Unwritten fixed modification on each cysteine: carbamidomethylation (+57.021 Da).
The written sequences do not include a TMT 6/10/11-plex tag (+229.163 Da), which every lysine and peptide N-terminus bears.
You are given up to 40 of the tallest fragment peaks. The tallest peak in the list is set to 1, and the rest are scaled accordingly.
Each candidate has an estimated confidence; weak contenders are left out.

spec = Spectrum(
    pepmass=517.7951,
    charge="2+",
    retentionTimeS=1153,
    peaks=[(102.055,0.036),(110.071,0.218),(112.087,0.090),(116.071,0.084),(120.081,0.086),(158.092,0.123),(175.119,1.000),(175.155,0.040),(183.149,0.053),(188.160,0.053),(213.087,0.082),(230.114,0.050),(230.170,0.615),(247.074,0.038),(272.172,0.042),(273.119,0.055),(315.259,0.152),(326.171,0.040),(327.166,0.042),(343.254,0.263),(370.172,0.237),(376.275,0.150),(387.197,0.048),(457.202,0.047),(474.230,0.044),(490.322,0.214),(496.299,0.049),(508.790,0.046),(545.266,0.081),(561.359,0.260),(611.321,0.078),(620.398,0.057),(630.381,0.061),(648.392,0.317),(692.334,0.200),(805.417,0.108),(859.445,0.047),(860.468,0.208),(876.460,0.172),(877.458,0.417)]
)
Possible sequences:
1. LFASPDR: 98%
Modifications: only the fixed ones
Explained intensity: 71%
Species: Gallus gallus
Residues whose order the peaks leave open: P5-D6
Annotation:
mz,ion
175.119,y_1
387.197,y_3
474.230,y_4
545.266,y_5
692.334,y_6
343.254,b_1
490.322,b_2
561.359,b_3
648.392,b_4
860.468,b_6
158.092,y_1-NH3
273.119,y_2-NH3
370.172,y_3-NH3
457.202,y_4-NH3
630.381,b_4-H2O
315.259,a_1
620.398,a_4
508.790,parent-H2O(2+)
213.087,internal-PD
112.087,R-NH3 immonium
120.081,F immonium
230.170,intact tag

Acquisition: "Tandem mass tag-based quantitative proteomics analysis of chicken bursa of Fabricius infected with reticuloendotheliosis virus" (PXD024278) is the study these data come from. The sample material stems from Gallus gallus. The sample: strain: specific-pathogen-free chicken; material: bursa of Fabricius; fraction: 8. Proteolytic enzyme: trypsin. For these measurements the instrument was Q Exactive Plus and fragmentation was done by HCD.